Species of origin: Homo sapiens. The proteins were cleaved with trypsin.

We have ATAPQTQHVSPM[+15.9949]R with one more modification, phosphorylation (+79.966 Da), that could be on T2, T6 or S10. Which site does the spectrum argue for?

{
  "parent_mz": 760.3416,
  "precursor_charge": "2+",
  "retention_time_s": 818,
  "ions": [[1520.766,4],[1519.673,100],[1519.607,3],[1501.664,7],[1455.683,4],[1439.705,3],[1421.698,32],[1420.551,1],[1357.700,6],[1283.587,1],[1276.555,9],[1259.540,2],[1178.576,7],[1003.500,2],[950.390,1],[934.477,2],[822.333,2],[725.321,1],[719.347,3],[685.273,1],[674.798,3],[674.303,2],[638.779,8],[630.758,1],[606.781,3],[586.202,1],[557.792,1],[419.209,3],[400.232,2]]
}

S10 bears the modification, and the peptide is ATAPQTQHVS[+79.9663]PM[+15.9949]R. The observation of y4 at 586.202, y6 at 822.333 and b9 at 934.477 is consistent with S10 and inconsistent with T6. S10, not T2, is consistent with y10^2+ at 638.779, b9 at 934.477 and y10 at 1276.555.

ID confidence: 99%
Peak labels: 419.209: y3; 586.202: y4; 606.781: y10-CH4SO^2+; 638.779: y10^2+; 674.303: y11^2+; 685.273: y5; 822.333: y6; 934.477: b9; 950.390: y7; 1003.500: b10-H3PO4; 1178.576: y10-H3PO4; 1259.540: y10-NH3; 1276.555: y10; 1283.587: y11-CH4SO; 1519.673: precursor